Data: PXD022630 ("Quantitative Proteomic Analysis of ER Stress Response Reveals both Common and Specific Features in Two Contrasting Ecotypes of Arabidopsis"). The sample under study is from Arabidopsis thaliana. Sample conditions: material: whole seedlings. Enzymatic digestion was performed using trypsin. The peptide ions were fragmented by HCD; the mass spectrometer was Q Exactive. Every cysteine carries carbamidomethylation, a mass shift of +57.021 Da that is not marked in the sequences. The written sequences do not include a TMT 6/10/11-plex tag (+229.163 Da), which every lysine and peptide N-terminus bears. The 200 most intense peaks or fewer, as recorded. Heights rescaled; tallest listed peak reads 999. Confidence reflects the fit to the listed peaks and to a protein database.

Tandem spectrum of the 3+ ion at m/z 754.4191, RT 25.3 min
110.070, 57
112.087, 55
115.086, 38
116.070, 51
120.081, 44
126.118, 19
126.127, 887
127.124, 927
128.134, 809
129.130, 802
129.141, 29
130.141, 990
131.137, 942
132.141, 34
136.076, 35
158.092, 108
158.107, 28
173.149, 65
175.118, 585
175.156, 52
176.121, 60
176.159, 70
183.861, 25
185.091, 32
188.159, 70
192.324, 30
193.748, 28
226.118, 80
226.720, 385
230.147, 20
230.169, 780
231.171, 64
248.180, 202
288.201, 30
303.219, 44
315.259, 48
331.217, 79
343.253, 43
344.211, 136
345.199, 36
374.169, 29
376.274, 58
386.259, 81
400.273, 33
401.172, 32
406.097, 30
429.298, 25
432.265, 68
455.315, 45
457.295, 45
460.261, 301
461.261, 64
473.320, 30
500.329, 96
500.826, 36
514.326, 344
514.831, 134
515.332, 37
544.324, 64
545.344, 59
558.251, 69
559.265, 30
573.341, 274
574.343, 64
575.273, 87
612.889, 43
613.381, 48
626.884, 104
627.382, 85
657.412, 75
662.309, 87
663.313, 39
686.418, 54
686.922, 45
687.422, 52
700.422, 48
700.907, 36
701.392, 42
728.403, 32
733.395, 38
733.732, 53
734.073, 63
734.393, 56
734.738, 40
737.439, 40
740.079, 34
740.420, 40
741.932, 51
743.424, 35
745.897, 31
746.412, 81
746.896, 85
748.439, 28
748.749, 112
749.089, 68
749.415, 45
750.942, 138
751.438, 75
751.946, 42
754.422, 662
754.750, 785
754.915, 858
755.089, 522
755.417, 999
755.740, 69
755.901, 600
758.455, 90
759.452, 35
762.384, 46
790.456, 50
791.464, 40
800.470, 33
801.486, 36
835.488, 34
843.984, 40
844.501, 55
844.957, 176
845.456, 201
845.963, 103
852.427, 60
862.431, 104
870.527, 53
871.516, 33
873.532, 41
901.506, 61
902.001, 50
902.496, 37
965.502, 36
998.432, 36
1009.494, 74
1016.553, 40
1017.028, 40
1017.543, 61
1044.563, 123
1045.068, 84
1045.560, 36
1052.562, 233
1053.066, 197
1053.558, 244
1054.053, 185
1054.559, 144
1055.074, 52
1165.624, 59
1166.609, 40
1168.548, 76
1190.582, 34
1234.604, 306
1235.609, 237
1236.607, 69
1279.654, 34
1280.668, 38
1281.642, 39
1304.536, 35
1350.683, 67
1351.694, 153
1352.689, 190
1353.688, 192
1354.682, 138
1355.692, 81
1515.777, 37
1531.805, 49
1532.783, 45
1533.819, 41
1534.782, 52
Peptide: TELPKPQFTVSPSTDR
Reliability: 0.99
Modifications: only the fixed ones; Calculated mass: 2260.2469 Da; Precursor mass error: -5.0 ppm; Share of listed intensity explained: 63%; Neutral mass: 2260.235 Da; Residues whose order the peaks leave open: P4-K5, P6-Q7, P12-D15
Matched peaks: 755.417 p³⁺ 3rd isotope | 130.141 reporter ion | 131.137 reporter ion | 127.124 reporter ion | 126.127 reporter ion | 128.134 reporter ion | 129.130 reporter ion | 754.750 p³⁺ isotope | 230.169 cleaved tag | 754.422 p³⁺ | 175.118 y1 | 755.089 p³⁺ 2nd isotope | 514.326 b5²⁺ | 1234.604 y11 | 460.261 b2 | 573.341 b3 | 1235.609 y11 isotope | 845.456 y13²⁺ isotope | 844.957 y13²⁺ | 750.942 b9²⁺ | 514.831 b5²⁺ isotope | 748.749 p-NH3³⁺ | 158.092 y1-NH3 | 626.884 b7²⁺ | 862.431 y8 | 845.963 y13²⁺ 2nd isotope | 575.273 y5 | 662.309 y6 | 627.382 b7²⁺ isotope | 331.217 b1 | 751.438 b9²⁺ isotope | 1009.494 y9 | 558.251 y5-NH3 | 1236.607 y11 2nd isotope | 749.089 p-NH3³⁺ isotope | 432.265 a2 | 574.343 b3 isotope | 231.171 cleaved tag isotope | 461.261 b2 isotope | 901.506 y14²⁺ | 176.121 y1 isotope | 545.344 a3 | 112.087 Imm-R-NH3 | 741.932 b9-H2O²⁺ | 902.001 y14²⁺ isotope | 700.422 b8²⁺ | 749.415 p-NH3³⁺ 2nd isotope | 120.081 Imm-F | 303.219 a1 | 751.946 b9²⁺ 2nd isotope | 843.984 b11²⁺ | 663.313 y6 isotope | 902.496 y14²⁺ 2nd isotope | 515.332 b5²⁺ 2nd isotope | 132.141 reporter ion isotope | 835.488 b11-NH3²⁺ | 800.470 b10²⁺ | 129.141 reporter ion | 374.169 y3-NH3 | 126.118 reporter ion